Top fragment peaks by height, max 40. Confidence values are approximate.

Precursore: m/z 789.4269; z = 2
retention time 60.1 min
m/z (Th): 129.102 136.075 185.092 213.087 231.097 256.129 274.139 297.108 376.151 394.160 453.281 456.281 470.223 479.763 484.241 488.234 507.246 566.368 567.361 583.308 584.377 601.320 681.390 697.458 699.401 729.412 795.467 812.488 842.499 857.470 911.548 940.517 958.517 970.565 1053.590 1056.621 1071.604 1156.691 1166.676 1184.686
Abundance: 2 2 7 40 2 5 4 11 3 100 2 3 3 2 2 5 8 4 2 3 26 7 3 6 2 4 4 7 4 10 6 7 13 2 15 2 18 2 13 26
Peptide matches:
1. SSVVDLKQTIIPDY - very strong, 99%
Mods: none | Elemental formula: C71H116N16O24 | Calculated mass: 1576.8348 Da | Mass error: +2.8 ppm | Matched intensity: 78% | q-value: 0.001 | Observed mass: 1576.839 Da
Fragment ions:
136.075: imm(Y)
185.092: PD-CO internal
213.087: PD internal
256.129: b3-H2O
274.139: b3
297.108: y2
376.151: y3-H2O
394.160: y3
456.281: VDLK internal
470.223: b5-H2O
479.763: b9²⁺
488.234: b5
507.246: y4
583.308: b6-H2O
601.320: b6
729.412: b7
857.470: b8
958.517: b9
1053.590: b10-H2O
1071.604: b10
1156.691: a11
1166.676: b11-H2O
1184.686: b11

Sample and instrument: The sample derives from Homo sapiens. The sample: strain: C1R.B*07:02; material: B-lymphoblastoid cells; genotype: transfected with HLA-B*07:02; treatment: uninfected; extract: HLA class I peptides immunopurified with W6/32 antibody; fraction: pool 3. The peptides were analyzed without enzymatic digestion. Mass spectrometer used: Q Exactive.